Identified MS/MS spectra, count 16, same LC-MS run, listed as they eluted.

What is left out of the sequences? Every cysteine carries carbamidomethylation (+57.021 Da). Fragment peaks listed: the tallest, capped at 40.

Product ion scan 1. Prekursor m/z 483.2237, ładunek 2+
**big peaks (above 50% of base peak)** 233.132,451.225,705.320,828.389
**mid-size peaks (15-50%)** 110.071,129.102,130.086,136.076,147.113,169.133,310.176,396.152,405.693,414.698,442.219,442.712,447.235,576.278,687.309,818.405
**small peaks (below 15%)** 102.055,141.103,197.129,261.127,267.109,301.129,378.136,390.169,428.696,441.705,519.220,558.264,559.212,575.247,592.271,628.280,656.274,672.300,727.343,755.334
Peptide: M[Oxidation]LEEHYK
Posterior probability: 99%
Calculated monoisotopic mass: 964.4324 Da
Share of listed intensity explained: 71%
Organism: Ramazzottius varieornatus
Ion assignments:
| m/z | ion |
|---|---|
| 102.055 | Imm-E |
| 110.071 | Imm-H |
| 129.102 | y1-H2O |
| 130.086 | y1-NH3 |
| 136.076 | Imm-Y |
| 147.113 | y1 |
| 197.129 | b2-CH4SO |
| 233.132 | a2 |
| 261.127 | b2 |
| 267.109 | internal EH |
| 301.129 | internal HY |
| 310.176 | y2 |
| 390.169 | b3 |
| 396.152 | internal EEH |
| 447.235 | y3 |
| 451.225 | precursor-CH4SO^2 |
| 558.264 | y4-H2O |
| 559.212 | internal EEHY |
| 576.278 | y4 |
| 592.271 | b5-CH4SO |
| 628.280 | a5 |
| 656.274 | b5 |
| 687.309 | y5-H2O |
| 705.320 | y5 |
| 755.334 | b6-CH4SO |
| 818.405 | y6 |

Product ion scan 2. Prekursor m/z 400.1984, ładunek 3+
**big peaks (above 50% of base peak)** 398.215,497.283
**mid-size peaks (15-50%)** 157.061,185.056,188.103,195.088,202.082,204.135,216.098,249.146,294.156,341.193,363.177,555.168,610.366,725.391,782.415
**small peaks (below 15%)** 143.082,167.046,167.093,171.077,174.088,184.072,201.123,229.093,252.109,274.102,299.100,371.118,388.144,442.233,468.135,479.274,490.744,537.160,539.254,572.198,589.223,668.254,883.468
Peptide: SNNTGDIVGHGK
Posterior probability: 99%
Calculated monoisotopic mass: 1197.5738 Da
Share of listed intensity explained: 76%
Organism: Ramazzottius varieornatus
Ion assignments:
| m/z | ion |
|---|---|
| 167.093 | internal GH-CO |
| 174.088 | a2 |
| 184.072 | b2-H2O |
| 185.056 | b2-NH3 |
| 188.103 | internal NT-CO |
| 195.088 | internal GH |
| 202.082 | b2 |
| 204.135 | y2 |
| 216.098 | internal NT |
| 229.093 | internal NN |
| 249.146 | y5^2 |
| 252.109 | internal GHG |
| 274.102 | internal TGD |
| 294.156 | internal VGH |
| 299.100 | b3-NH3 |
| 341.193 | y3 |
| 388.144 | internal NTGD |
| 398.215 | y4 |
| 442.233 | y9^2 |
| 490.744 | y10-NH3^2 |
| 497.283 | y5 |
| 572.198 | b6-NH3 |
| 589.223 | b6 |
| 610.366 | y6 |
| 725.391 | y7 |
| 782.415 | y8 |
| 883.468 | y9 |

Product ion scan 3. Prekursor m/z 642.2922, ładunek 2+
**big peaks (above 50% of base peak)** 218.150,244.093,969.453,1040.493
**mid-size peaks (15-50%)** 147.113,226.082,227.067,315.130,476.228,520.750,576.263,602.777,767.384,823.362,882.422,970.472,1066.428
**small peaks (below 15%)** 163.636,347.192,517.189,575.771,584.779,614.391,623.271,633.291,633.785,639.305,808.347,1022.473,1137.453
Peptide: DQASDKYEEAK
Posterior probability: 99%
Calculated monoisotopic mass: 1282.5677 Da
Share of listed intensity explained: 85%
Organism: Ramazzottius varieornatus
Ion assignments:
| m/z | ion |
|---|---|
| 147.113 | y1 |
| 218.150 | y2 |
| 226.082 | b2-H2O |
| 227.067 | b2-NH3 |
| 244.093 | b2 |
| 315.130 | b3 |
| 347.192 | y3 |
| 517.189 | b5 |
| 520.750 | y9^2 |
| 575.771 | y10-H2O^2 |
| 576.263 | y10-NH3^2 |
| 584.779 | y10^2 |
| 633.291 | precursor-H2O^2 |
| 633.785 | precursor-NH3^2 |
| 639.305 | y5 |
| 767.384 | y6 |
| 808.347 | b7 |
| 882.422 | y7 |
| 969.453 | y8 |
| 1022.473 | y9-H2O |
| 1040.493 | y9 |
| 1066.428 | b9 |

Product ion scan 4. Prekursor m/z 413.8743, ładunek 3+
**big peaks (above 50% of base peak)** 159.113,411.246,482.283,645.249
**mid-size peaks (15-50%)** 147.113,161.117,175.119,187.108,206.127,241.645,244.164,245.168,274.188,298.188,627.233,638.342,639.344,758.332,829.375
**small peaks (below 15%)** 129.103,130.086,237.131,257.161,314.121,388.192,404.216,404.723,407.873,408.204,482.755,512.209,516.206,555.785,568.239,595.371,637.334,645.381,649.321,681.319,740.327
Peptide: EERDDIAHVR
Posterior probability: 99%
Calculated monoisotopic mass: 1238.6004 Da
Share of listed intensity explained: 60%
Organism: Ramazzottius varieornatus
Ion assignments:
| m/z | ion |
|---|---|
| 175.119 | y1 |
| 206.127 | y3^2 |
| 241.645 | y4^2 |
| 257.161 | y2-NH3 |
| 274.188 | y2 |
| 298.188 | y5^2 |
| 314.121 | b5-H2O^2 |
| 404.216 | y7-H2O^2 |
| 407.873 | precursor-H2O^3 |
| 408.204 | precursor-NH3^3 |
| 411.246 | y3 |
| 482.283 | y4 |
| 482.755 | y8-NH3^2 |
| 512.209 | b4-H2O |
| 516.206 | internal ERDD |
| 555.785 | y9^2 |
| 595.371 | y5 |
| 627.233 | b5-H2O |
| 645.249 | b5 |
| 740.327 | b6-H2O |
| 758.332 | b6 |
| 829.375 | b7 |

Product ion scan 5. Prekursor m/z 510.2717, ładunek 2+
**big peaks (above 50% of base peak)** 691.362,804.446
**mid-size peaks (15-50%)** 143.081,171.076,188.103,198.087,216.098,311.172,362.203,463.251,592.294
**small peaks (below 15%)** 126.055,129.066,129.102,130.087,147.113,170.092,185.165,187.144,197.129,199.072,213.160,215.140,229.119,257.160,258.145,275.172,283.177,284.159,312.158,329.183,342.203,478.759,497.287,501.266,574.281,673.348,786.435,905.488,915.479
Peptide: NTIVETSQK
Posterior probability: 99%
Calculated monoisotopic mass: 1018.5295 Da
Share of listed intensity explained: 84%
Ion assignments:
| m/z | ion |
|---|---|
| 129.102 | y1-H2O |
| 130.087 | y1-NH3 |
| 147.113 | y1 |
| 185.165 | internal IV-CO |
| 187.144 | internal TI-CO |
| 188.103 | a2 |
| 197.129 | internal TI-H2O |
| 198.087 | b2-H2O |
| 199.072 | b2-NH3 |
| 213.160 | internal IV |
| 215.140 | internal TI |
| 216.098 | b2 |
| 229.119 | internal VE |
| 257.160 | y2-H2O |
| 258.145 | y2-NH3 |
| 275.172 | y2 |
| 311.172 | b3-H2O |
| 312.158 | b3-NH3 |
| 329.183 | b3 |
| 342.203 | internal IVE |
| 362.203 | y3 |
| 463.251 | y4 |
| 501.266 | precursor-H2O^2 |
| 574.281 | y5-H2O |
| 592.294 | y5 |
| 673.348 | y6-H2O |
| 691.362 | y6 |
| 786.435 | y7-H2O |
| 804.446 | y7 |
| 905.488 | y8 |

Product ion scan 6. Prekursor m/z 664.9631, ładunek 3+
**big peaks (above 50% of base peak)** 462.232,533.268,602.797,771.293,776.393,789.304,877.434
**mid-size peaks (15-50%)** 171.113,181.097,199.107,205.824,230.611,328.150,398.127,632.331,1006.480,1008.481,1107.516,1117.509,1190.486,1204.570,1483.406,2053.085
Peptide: QGGGDSEGTPTETGSVASNNK
Posterior probability: 90%
Calculated monoisotopic mass: 1991.8668 Da
Share of listed intensity explained: 82%
Organism: Ramazzottius varieornatus
Ion assignments:
| m/z | ion |
|---|---|
| 171.113 | internal VA |
| 181.097 | internal TP-H2O |
| 199.107 | internal TP |
| 328.150 | internal PTE |
| 398.127 | b5-NH3 |
| 462.232 | y4 |
| 533.268 | y5 |
| 602.797 | y12^2 |
| 632.331 | y6 |
| 771.293 | b9-H2O |
| 776.393 | y8 |
| 789.304 | b9 |
| 877.434 | y9 |
| 1006.480 | y10 |
| 1107.516 | y11 |
| 1204.570 | y12 |

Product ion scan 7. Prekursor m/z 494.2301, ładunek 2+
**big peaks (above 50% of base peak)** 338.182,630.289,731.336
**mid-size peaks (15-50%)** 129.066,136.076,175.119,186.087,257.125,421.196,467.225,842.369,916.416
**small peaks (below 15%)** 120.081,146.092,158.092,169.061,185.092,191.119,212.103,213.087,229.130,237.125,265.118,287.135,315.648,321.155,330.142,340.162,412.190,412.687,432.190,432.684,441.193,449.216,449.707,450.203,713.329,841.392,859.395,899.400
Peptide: AGQTYEYR
Posterior probability: 99%
Calculated monoisotopic mass: 986.4458 Da
Share of listed intensity explained: 83%
Organism: Ramazzottius varieornatus
Ion assignments:
| m/z | ion |
|---|---|
| 129.066 | b2 |
| 136.076 | Imm-Y |
| 158.092 | y1-NH3 |
| 175.119 | y1 |
| 186.087 | internal GQ |
| 229.130 | a3 |
| 237.125 | internal TY-CO |
| 257.125 | b3 |
| 265.118 | internal TY |
| 287.135 | internal GQT |
| 315.648 | y4^2 |
| 321.155 | y2-NH3 |
| 338.182 | y2 |
| 340.162 | b4-H2O |
| 421.196 | y6-H2O^2 |
| 449.216 | y3-H2O |
| 449.707 | y7-H2O^2 |
| 450.203 | y3-NH3 |
| 467.225 | y3 |
| 630.289 | y4 |
| 713.329 | y5-H2O |
| 731.336 | y5 |
| 841.392 | y6-H2O |
| 842.369 | y6-NH3 |
| 859.395 | y6 |
| 916.416 | y7 |

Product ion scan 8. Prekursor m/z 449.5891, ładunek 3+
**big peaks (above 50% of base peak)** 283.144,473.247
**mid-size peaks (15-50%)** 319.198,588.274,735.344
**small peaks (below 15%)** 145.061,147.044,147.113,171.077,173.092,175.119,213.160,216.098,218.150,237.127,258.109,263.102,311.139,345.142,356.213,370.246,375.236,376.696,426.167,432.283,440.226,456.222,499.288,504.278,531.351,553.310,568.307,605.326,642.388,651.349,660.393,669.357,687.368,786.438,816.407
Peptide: KLQESTEVLTAK
Posterior probability: 99%
Calculated monoisotopic mass: 1345.7453 Da
Share of listed intensity explained: 24%
Organism: Ramazzottius varieornatus
Ion assignments:
| m/z | ion |
|---|---|
| 147.113 | y1 |
| 218.150 | y2 |
| 319.198 | y3 |
| 345.142 | internal QES |
| 370.246 | b3 |
| 432.283 | y4 |
| 499.288 | b4 |
| 531.351 | y5 |
| 568.307 | b5-H2O |
| 642.388 | y6-H2O |
| 660.393 | y6 |
| 669.357 | b6-H2O |
| 687.368 | b6 |
| 816.407 | b7 |

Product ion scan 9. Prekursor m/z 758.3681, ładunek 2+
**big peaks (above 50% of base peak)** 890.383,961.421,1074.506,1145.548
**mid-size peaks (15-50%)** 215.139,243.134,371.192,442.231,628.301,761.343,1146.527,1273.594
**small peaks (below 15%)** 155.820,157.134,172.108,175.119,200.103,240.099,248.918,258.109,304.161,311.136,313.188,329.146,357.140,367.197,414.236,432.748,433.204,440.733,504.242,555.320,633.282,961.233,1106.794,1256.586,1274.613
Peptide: IEQALAEQEAEER
Posterior probability: 99%
Calculated monoisotopic mass: 1514.7213 Da
Share of listed intensity explained: 89%
Organism: Ramazzottius varieornatus
Ion assignments:
| m/z | ion |
|---|---|
| 172.108 | internal QA-CO |
| 175.119 | y1 |
| 200.103 | internal QA |
| 215.139 | a2 |
| 240.099 | internal EQ-H2O |
| 243.134 | b2 |
| 258.109 | internal EQ |
| 304.161 | y2 |
| 311.136 | internal EQA-H2O |
| 313.188 | internal QAL |
| 329.146 | internal EQA |
| 371.192 | b3 |
| 414.236 | a4 |
| 433.204 | y3 |
| 442.231 | b4 |
| 504.242 | y4 |
| 555.320 | b5 |
| 628.301 | y11-H2O^2 |
| 633.282 | y5 |
| 761.343 | y6 |
| 890.383 | y7 |
| 961.421 | y8 |
| 1074.506 | y9 |
| 1145.548 | y10 |
| 1256.586 | y11-NH3 |
| 1273.594 | y11 |

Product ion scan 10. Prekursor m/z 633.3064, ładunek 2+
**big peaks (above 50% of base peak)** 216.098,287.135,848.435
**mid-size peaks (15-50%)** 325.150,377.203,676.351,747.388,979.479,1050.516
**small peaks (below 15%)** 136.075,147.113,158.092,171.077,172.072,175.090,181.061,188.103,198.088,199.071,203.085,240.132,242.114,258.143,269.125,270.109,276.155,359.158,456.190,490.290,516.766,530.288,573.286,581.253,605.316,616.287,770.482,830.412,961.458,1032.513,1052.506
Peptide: TNAMTAADLTEK
Posterior probability: 99%
Calculated monoisotopic mass: 1264.5969 Da
Share of listed intensity explained: 81%
Ion assignments:
| m/z | ion |
|---|---|
| 147.113 | y1 |
| 175.090 | internal AM-CO |
| 188.103 | a2 |
| 198.088 | b2-H2O |
| 199.071 | b2-NH3 |
| 203.085 | internal AM |
| 216.098 | b2 |
| 258.143 | y2-H2O |
| 269.125 | b3-H2O |
| 270.109 | b3-NH3 |
| 276.155 | y2 |
| 287.135 | b3 |
| 359.158 | internal TAAD |
| 377.203 | y3 |
| 490.290 | y4 |
| 605.316 | y5 |
| 676.351 | y6 |
| 747.388 | y7 |
| 848.435 | y8 |
| 961.458 | y9-H2O |
| 979.479 | y9 |
| 1032.513 | y10-H2O |
| 1050.516 | y10 |

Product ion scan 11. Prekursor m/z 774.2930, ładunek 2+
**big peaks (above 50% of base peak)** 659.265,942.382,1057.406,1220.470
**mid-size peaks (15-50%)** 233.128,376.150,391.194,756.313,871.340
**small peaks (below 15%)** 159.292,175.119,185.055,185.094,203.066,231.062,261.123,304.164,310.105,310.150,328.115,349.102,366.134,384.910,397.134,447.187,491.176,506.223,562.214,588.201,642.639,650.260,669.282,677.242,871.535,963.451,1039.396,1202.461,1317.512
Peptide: DDPYDADSYDSER
Posterior probability: 99%
Calculated monoisotopic mass: 1546.5696 Da
Share of listed intensity explained: 95%
Organism: Ramazzottius varieornatus
Ion assignments:
| m/z | ion |
|---|---|
| 175.119 | y1 |
| 203.066 | a2 |
| 231.062 | b2 |
| 233.128 | internal PY-CO |
| 261.123 | internal PY |
| 304.164 | y2 |
| 310.105 | b3-H2O |
| 328.115 | b3 |
| 376.150 | internal DPY |
| 391.194 | y3 |
| 447.187 | internal PYDA |
| 491.176 | b4 |
| 506.223 | y4 |
| 562.214 | internal PYDAD |
| 588.201 | b5-H2O |
| 650.260 | y11-H2O^2 |
| 659.265 | y11^2 |
| 669.282 | y5 |
| 677.242 | b6 |
| 756.313 | y6 |
| 871.340 | y7 |
| 942.382 | y8 |
| 1039.396 | y9-H2O |
| 1057.406 | y9 |
| 1202.461 | y10-H2O |
| 1220.470 | y10 |
| 1317.512 | y11 |

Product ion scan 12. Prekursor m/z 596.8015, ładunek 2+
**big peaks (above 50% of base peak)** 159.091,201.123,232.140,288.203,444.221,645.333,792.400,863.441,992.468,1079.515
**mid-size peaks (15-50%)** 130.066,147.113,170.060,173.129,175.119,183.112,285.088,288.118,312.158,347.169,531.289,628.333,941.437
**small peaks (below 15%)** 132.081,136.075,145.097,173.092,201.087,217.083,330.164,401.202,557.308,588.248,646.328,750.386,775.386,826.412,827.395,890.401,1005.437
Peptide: LSEAFNGADLR
Posterior probability: 99%
Calculated monoisotopic mass: 1191.5884 Da
Share of listed intensity explained: 59%
Organism: Ramazzottius varieornatus
Ion assignments:
| m/z | ion |
|---|---|
| 173.092 | internal EA-CO |
| 173.129 | a2 |
| 175.119 | y1 |
| 183.112 | b2-H2O |
| 201.087 | internal EA |
| 201.123 | b2 |
| 217.083 | internal SE |
| 288.118 | internal SEA |
| 288.203 | y2 |
| 312.158 | b3-H2O |
| 330.164 | b3 |
| 401.202 | b4 |
| 531.289 | y5 |
| 645.333 | y6 |
| 775.386 | y7-NH3 |
| 792.400 | y7 |
| 863.441 | y8 |
| 992.468 | y9 |
| 1079.515 | y10 |

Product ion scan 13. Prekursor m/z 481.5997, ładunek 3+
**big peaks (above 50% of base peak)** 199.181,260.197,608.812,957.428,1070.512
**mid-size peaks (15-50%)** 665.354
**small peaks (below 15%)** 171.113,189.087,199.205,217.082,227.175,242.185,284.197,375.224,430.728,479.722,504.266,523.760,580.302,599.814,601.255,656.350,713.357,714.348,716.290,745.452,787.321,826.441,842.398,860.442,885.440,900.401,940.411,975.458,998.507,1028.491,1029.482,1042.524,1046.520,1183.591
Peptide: ILGIADRAEEDIK
Posterior probability: 99%
Calculated monoisotopic mass: 1441.7777 Da
Share of listed intensity explained: 58%
Organism: Ramazzottius varieornatus
Ion assignments:
| m/z | ion |
|---|---|
| 171.113 | internal LG |
| 199.181 | a2 |
| 227.175 | b2 |
| 242.185 | y2-H2O |
| 260.197 | y2 |
| 284.197 | b3 |
| 375.224 | y3 |
| 430.728 | y7^2 |
| 479.722 | y8-NH3^2 |
| 504.266 | y4 |
| 523.760 | y9^2 |
| 580.302 | y10^2 |
| 608.812 | y11^2 |
| 656.350 | y12-H2O^2 |
| 665.354 | y12^2 |
| 860.442 | y7 |
| 1029.482 | y9-NH3 |
| 1046.520 | y9 |
| 1183.591 | b11 |

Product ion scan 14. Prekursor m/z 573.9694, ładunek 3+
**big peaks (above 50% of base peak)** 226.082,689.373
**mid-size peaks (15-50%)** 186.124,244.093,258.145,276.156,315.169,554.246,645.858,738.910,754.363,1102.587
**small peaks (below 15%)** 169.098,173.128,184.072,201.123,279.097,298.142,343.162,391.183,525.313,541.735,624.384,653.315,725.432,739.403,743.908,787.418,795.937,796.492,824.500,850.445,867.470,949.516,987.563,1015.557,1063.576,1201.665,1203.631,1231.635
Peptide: [Acetyl]-SNVSARPLVTVYDEK
Posterior probability: 99%
Calculated monoisotopic mass: 1718.8839 Da
Share of listed intensity explained: 75%
Organism: Ramazzottius varieornatus
Ion assignments:
| m/z | ion |
|---|---|
| 173.128 | internal VT-CO |
| 201.123 | internal VT |
| 226.082 | b2-H2O |
| 244.093 | b2 |
| 258.145 | y2-H2O |
| 276.156 | y2 |
| 279.097 | internal YD |
| 315.169 | a3 |
| 343.162 | b3 |
| 391.183 | y3 |
| 554.246 | y4 |
| 645.858 | y11^2 |
| 653.315 | y5 |
| 689.373 | y12^2 |
| 738.910 | y13^2 |
| 754.363 | y6 |
| 787.418 | y14-NH3^2 |
| 795.937 | y14^2 |
| 850.445 | b8-NH3 |
| 867.470 | b8 |
| 949.516 | b9-NH3 |
| 1063.576 | y9 |
| 1201.665 | y10-H2O |

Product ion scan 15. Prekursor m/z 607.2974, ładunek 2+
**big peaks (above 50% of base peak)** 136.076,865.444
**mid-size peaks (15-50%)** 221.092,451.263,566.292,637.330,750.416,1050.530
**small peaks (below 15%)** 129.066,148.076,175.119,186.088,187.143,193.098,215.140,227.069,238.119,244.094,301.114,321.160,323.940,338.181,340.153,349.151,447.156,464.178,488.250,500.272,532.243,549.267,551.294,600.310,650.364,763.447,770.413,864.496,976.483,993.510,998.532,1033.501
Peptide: YGQDLADLYR
Posterior probability: 99%
Calculated monoisotopic mass: 1212.5775 Da
Share of listed intensity explained: 82%
Organism: Ramazzottius varieornatus
Ion assignments:
| m/z | ion |
|---|---|
| 136.076 | Imm-Y |
| 175.119 | y1 |
| 186.088 | internal GQ |
| 193.098 | a2 |
| 221.092 | b2 |
| 244.094 | internal QD |
| 301.114 | internal GQD |
| 321.160 | a3 |
| 338.181 | y2 |
| 349.151 | b3 |
| 447.156 | b4-NH3 |
| 451.263 | y3 |
| 464.178 | b4 |
| 488.250 | y8-H2O^2 |
| 549.267 | y4-NH3 |
| 566.292 | y4 |
| 637.330 | y5 |
| 750.416 | y6 |
| 865.444 | y7 |
| 976.483 | y8-NH3 |
| 993.510 | y8 |
| 1033.501 | y9-NH3 |
| 1050.530 | y9 |

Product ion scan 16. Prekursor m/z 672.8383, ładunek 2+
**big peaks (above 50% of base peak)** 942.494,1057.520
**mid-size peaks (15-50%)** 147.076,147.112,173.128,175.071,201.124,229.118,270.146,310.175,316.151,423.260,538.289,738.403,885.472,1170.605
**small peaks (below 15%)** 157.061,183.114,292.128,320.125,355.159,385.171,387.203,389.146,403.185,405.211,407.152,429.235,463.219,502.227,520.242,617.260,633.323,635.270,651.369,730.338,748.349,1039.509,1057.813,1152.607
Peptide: SSLDGFSLDLYK
Posterior probability: 99%
Calculated monoisotopic mass: 1343.6609 Da
Share of listed intensity explained: 90%
Organism: Ramazzottius varieornatus
Ion assignments:
| m/z | ion |
|---|---|
| 147.076 | a2 |
| 147.112 | y1 |
| 157.061 | b2-H2O |
| 173.128 | internal SL-CO |
| 175.071 | b2 |
| 183.114 | internal SL-H2O |
| 201.124 | internal SL |
| 229.118 | internal LD |
| 270.146 | b3-H2O |
| 292.128 | internal GFS |
| 310.175 | y2 |
| 316.151 | internal SLD |
| 320.125 | internal DGF |
| 385.171 | b4-H2O |
| 403.185 | b4 |
| 405.211 | internal GFSL |
| 423.260 | y3 |
| 429.235 | internal SLDL |
| 463.219 | internal FSLD |
| 538.289 | y4 |
| 651.369 | y5 |
| 738.403 | y6 |
| 885.472 | y7 |
| 942.494 | y8 |
| 1039.509 | y9-H2O |
| 1057.520 | y9 |
| 1170.605 | y10 |

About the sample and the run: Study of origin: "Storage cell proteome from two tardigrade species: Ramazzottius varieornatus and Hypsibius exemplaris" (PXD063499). Organisms in this study: Ramazzottius varieornatus and Hypsibius exemplaris. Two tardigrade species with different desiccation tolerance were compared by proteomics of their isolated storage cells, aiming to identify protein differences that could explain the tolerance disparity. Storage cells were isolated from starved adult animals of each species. Storage cells from 100 starved adults per replicate isolated in HBSS, filtered (35 µm), processed with iST kit (lysis, trypsin digestion); nanoLC C18 120 min gradient, Orbitrap Exploris 480 with FAIMS (CV -45/-60), DDA HCD. The proteins underwent trypsin digestion. MS instrument: Orbitrap Exploris 480 | fragmentation: HCD.